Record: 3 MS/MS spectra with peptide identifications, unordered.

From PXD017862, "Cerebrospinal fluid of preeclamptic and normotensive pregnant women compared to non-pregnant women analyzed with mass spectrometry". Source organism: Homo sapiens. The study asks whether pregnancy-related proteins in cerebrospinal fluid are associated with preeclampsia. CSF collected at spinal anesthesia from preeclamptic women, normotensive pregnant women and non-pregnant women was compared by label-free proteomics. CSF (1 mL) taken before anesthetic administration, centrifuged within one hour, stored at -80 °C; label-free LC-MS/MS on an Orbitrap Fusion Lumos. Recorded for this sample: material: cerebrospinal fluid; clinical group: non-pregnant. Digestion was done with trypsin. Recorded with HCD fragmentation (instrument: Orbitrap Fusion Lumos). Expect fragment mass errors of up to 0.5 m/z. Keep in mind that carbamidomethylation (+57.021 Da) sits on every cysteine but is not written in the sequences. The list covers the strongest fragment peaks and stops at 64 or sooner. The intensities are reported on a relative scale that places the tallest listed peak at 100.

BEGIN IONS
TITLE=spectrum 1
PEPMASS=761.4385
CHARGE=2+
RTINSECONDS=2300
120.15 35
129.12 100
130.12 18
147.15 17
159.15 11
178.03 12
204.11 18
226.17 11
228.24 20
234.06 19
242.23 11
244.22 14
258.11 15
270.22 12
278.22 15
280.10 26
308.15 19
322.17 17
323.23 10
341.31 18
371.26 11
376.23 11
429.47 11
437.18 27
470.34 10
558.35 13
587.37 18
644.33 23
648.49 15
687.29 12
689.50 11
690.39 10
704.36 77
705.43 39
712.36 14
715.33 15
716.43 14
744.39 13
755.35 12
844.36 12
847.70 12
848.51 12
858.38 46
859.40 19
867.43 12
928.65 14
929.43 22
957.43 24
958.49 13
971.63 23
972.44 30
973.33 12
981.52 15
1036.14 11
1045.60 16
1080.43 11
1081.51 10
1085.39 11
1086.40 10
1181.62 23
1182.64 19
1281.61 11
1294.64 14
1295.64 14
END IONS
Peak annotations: 129.12: y(1)-H2O, 147.15: y(1), 228.24: b(2), 234.06: y(2), 341.31: b(3), 704.36: y(6), 705.43: y(6) isotope, 867.43: y(7), 981.52: y(8), 1181.62: y(10), 1182.64: y(10) isotope, 1294.64: y(11), 1295.64: y(11) isotope
Best hit: VKITVNYPPYISK
Confidence in the match: very strong
Alternative assignments: -
Calculated mass: 1520.8603 Da
Observed mass: 1520.862 Da

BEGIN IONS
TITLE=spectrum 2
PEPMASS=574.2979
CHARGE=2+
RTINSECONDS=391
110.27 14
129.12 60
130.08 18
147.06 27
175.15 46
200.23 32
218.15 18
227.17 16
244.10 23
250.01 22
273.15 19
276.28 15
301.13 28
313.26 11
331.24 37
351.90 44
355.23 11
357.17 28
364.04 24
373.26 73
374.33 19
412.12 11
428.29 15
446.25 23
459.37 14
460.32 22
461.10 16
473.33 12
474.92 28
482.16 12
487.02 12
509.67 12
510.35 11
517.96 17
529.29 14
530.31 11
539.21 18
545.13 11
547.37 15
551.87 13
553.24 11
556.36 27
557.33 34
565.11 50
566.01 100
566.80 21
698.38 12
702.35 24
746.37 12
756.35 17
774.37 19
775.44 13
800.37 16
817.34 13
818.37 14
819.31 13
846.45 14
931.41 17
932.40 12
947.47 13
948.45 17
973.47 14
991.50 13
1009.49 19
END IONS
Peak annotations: 175.15: y(1), 200.23: b(2), 313.26: y(2)-H2O or b(3)-H2O, 331.24: y(2) or b(3), 351.90: y(5) 2+, 428.29: b(4)-H2O, 446.25: b(4), 460.32: y(3), 474.92: y(7) 2+, 565.11: parent-H2O 2+, 702.35: y(5), 800.37: b(7)-NH3 or y(6)-NH3, 817.34: b(7) or y(6), 948.45: y(7), 973.47: b(8)
Best hit: AKMDLEERR
Confidence in the match: very strong
Alternative assignments: -
Calculated mass: 1146.5815 Da
Observed mass: 1146.581 Da

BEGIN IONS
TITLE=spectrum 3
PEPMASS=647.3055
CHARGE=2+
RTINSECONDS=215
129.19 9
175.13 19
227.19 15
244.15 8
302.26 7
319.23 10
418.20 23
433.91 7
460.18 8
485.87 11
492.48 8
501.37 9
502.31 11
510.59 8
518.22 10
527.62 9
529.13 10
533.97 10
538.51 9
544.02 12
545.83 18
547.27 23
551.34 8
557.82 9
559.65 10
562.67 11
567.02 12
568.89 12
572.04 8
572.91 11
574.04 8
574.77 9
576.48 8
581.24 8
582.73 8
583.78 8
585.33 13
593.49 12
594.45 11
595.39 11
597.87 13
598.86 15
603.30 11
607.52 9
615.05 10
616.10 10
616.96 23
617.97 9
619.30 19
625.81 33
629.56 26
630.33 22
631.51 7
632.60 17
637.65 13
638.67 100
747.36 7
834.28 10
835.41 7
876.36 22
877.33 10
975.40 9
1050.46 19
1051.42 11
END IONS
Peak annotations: 175.13: y(1), 227.19: b(2)-NH3, 302.26: y(3)-NH3, 319.23: y(3), 418.20: y(4), 460.18: b(4), 547.27: y(5), 638.67: parent-H2O 2+, 747.36: b(7), 834.28: y(8), 876.36: b(8), 877.33: b(8) isotope, 975.40: b(9), 1050.46: y(10), 1051.42: y(10) isotope
Best hit: SRSETGEEVGSR
Confidence in the match: very strong
Alternative assignments: -
Calculated mass: 1292.5957 Da
Observed mass: 1292.596 Da